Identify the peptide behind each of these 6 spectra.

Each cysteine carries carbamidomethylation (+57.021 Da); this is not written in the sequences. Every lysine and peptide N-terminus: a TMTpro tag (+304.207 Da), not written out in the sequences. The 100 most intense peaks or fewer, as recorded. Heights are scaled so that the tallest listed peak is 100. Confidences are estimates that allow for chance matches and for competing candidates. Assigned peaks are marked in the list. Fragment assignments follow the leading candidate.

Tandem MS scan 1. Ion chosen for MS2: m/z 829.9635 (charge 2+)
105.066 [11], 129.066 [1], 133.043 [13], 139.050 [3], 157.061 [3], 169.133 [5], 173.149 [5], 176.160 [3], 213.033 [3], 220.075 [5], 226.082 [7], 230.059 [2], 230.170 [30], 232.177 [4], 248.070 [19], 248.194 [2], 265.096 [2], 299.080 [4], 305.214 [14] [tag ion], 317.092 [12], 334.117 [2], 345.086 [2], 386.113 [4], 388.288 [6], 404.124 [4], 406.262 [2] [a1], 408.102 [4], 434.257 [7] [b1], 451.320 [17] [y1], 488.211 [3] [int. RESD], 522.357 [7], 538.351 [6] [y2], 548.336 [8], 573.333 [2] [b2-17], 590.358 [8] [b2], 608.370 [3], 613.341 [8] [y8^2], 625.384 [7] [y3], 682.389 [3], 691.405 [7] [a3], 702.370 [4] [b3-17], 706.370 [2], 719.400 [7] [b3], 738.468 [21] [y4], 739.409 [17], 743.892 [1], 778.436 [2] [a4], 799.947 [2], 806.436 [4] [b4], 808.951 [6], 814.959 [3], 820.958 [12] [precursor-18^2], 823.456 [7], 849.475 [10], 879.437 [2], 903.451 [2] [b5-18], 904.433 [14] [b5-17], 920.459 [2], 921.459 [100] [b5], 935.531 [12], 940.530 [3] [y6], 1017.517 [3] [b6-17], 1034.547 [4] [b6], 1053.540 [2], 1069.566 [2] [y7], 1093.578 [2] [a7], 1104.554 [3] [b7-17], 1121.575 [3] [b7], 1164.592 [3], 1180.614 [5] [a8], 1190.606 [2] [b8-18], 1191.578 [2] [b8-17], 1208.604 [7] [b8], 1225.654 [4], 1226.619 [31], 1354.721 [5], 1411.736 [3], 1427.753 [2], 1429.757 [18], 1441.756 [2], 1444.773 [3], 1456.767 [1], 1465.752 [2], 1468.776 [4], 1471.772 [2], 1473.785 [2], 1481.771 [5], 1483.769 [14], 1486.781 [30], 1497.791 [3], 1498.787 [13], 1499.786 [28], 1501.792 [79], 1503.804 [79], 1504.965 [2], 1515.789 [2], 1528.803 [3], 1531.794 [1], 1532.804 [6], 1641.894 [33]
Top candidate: ERESDLSSK (prob. 99%)
Modified residues: only the fixed ones | Cleavages seen: 8 of 8 | Protein match: Kinectin (KTN1, Q86UP2) | Protein positions: 951-959 | Protein's organism: Homo sapiens | Order taken from the database: none

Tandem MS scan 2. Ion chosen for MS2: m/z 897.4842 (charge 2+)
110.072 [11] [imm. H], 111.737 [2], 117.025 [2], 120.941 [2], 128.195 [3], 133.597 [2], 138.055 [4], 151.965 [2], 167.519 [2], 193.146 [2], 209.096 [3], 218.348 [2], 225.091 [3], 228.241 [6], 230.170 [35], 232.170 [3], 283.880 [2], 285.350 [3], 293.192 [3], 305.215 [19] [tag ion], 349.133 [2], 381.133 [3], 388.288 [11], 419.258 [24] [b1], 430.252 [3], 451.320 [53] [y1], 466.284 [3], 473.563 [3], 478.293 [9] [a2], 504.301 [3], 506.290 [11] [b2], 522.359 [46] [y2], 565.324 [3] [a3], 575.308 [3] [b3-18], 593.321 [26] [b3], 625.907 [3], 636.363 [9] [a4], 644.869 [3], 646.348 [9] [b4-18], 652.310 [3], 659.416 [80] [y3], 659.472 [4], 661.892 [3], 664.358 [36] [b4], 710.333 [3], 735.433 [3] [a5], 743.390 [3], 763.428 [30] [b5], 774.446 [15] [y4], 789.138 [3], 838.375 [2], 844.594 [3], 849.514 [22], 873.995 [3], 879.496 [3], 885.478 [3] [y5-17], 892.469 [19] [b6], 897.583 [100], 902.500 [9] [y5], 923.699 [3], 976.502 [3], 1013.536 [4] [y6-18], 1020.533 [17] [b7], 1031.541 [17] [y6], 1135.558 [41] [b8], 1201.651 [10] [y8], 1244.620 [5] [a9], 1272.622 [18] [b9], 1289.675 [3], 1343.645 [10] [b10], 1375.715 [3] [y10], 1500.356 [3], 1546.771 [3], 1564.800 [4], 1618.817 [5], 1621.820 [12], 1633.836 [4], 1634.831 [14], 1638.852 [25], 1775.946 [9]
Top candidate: NSSAVEQDHAK (prob. 99%)
Modified residues: only the fixed ones | Cleavages seen: 10 of 10 | Protein match: CDKN2A-interacting protein (CDKN2AIP, Q9NXV6) | Protein positions: 150-160 | Protein's organism: Homo sapiens | Order taken from the database: none

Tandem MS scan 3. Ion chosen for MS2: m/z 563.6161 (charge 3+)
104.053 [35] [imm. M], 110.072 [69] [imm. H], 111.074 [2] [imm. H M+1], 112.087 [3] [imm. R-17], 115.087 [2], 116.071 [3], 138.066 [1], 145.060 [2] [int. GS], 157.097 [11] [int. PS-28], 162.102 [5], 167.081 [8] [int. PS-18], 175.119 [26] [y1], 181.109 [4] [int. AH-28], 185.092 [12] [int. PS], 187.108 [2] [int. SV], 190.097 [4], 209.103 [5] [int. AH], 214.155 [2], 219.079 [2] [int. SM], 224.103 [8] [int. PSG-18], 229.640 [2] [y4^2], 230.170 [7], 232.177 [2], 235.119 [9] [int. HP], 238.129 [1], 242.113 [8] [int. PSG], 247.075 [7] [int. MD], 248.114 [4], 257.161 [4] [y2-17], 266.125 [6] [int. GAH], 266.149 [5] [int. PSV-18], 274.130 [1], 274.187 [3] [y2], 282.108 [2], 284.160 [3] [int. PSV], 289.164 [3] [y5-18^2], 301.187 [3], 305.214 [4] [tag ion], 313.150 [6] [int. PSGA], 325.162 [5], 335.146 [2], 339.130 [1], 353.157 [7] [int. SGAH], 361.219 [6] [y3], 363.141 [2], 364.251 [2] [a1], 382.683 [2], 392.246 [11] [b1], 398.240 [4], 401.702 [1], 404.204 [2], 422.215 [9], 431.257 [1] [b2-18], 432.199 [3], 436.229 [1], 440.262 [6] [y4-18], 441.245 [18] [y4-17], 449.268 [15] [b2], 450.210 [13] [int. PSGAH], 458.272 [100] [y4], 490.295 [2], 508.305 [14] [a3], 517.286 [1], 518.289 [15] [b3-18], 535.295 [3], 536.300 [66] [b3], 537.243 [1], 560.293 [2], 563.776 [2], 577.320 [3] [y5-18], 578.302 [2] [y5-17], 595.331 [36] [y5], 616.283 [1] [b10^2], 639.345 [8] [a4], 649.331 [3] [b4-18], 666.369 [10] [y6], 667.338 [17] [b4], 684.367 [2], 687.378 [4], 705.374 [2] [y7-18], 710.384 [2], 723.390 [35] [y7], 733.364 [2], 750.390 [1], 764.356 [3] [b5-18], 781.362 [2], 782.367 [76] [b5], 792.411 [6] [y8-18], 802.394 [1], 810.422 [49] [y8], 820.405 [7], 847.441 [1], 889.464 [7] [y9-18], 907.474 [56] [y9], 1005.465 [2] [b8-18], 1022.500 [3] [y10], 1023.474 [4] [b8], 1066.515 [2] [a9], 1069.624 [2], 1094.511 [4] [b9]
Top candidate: SGSMDPSGAHPSVR (prob. 99%)
Modified residues: only the fixed ones | Cleavages seen: 13 of 13 | Protein match: KH domain-containing, RNA-binding, signal transduction-associated protein 1 (KHDRBS1, Q07666) | Protein positions: 18-31 | Protein's organism: Homo sapiens | Order taken from the database: none

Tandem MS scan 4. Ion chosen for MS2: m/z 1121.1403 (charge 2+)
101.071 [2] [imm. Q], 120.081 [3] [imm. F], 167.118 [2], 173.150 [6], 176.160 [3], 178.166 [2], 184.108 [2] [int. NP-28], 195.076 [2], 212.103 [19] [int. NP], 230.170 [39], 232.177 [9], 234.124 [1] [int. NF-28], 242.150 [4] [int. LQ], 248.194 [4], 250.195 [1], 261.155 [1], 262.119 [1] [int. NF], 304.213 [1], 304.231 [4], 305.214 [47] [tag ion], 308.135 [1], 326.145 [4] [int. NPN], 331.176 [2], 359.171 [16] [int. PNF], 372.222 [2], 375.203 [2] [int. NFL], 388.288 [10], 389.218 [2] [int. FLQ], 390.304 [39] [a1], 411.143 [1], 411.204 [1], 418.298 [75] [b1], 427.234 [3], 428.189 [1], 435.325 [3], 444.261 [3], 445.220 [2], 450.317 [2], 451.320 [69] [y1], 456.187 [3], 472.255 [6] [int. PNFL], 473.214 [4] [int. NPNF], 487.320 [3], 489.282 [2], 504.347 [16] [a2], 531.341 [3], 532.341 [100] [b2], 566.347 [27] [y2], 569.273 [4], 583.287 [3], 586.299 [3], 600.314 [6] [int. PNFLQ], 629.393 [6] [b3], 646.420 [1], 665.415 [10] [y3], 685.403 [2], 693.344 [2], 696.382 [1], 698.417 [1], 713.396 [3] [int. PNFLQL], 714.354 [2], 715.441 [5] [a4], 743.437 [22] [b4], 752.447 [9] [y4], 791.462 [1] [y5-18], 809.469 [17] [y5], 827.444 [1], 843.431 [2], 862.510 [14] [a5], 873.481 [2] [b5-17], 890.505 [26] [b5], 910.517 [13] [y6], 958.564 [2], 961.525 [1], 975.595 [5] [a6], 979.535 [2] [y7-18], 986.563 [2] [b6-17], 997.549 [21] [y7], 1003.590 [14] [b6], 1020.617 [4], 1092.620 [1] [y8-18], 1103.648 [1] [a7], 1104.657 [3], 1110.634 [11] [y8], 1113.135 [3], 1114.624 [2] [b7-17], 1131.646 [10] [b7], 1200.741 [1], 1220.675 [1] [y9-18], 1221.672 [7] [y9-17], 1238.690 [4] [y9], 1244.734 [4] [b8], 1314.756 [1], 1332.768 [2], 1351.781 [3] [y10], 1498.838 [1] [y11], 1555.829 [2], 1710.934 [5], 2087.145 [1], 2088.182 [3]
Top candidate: LNPNFLQLSTGSVDK (prob. 99%)
Modified residues: only the fixed ones | Cleavages seen: 14 of 14 | Protein match: CCR4-NOT transcription complex subunit 4 (CNOT4, O95628) | Protein positions: 247-261 | Protein's organism: Homo sapiens | Order taken from the database: none

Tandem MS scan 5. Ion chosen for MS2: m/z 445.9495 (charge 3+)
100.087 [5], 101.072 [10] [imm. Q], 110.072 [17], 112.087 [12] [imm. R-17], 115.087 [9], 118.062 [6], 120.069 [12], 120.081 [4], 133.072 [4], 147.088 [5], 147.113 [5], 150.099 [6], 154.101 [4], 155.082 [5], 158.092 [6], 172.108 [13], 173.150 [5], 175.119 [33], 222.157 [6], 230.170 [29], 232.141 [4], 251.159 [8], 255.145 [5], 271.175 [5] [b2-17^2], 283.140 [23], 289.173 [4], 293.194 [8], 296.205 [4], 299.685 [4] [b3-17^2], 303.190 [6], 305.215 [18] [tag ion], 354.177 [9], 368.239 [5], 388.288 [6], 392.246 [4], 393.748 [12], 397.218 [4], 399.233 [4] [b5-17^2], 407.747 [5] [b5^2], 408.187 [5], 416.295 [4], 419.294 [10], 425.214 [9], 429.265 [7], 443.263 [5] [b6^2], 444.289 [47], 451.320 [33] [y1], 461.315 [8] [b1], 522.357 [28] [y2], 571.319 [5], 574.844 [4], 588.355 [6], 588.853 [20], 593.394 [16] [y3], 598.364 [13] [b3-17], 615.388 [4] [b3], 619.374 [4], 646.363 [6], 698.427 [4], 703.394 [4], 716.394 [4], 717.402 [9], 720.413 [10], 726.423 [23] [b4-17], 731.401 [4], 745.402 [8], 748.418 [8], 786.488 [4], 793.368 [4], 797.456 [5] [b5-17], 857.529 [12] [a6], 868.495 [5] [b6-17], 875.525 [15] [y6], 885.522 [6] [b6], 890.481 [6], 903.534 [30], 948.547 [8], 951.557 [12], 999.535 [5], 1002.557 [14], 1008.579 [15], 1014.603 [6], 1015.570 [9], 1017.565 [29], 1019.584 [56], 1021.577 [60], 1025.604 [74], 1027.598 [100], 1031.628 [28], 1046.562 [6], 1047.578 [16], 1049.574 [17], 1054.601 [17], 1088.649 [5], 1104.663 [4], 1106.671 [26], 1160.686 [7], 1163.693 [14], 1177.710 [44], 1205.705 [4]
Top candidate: RPGQAAK (prob. 90%)
Modified residues: only the fixed ones | Cleavages seen: 5 of 6 | Protein match: Protein transport protein Sec16A (SEC16A, O15027) | Protein positions: 2090-2096 | Protein's organism: Homo sapiens | Order taken from the database: P2-G3

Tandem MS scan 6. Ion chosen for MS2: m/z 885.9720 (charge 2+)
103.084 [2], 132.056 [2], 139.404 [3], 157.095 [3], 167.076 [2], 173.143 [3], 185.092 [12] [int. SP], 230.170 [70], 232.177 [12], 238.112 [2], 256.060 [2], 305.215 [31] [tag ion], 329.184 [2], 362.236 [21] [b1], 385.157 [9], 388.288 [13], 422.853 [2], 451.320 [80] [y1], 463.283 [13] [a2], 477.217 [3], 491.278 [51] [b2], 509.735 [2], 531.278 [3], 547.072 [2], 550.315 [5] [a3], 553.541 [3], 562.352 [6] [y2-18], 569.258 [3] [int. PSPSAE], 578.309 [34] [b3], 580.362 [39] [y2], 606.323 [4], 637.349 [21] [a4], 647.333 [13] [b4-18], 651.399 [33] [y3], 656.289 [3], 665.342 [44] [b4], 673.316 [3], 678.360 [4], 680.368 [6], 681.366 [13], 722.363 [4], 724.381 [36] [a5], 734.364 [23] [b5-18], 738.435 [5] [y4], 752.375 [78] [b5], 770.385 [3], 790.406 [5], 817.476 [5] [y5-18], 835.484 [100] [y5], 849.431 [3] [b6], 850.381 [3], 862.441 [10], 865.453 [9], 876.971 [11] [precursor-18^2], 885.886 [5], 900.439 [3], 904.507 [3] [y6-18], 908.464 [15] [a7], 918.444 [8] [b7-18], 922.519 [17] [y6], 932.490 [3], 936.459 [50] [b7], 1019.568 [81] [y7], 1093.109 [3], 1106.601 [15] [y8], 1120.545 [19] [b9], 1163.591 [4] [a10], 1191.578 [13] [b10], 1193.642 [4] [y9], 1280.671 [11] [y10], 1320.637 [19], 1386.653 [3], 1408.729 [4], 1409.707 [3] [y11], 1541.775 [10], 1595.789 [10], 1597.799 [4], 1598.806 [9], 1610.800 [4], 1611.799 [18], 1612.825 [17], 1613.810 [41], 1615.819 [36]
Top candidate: GESSSPSPSAEK (prob. 99%)
Modified residues: only the fixed ones | Cleavages seen: 11 of 11 | Protein match: Protein ITPRID2 (ITPRID2, P28290) | Protein positions: 312-323 | Protein's organism: Homo sapiens | Order taken from the database: none

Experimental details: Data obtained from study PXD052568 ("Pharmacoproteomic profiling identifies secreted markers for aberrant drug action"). Species: Homo sapiens. The digestion used trypsin.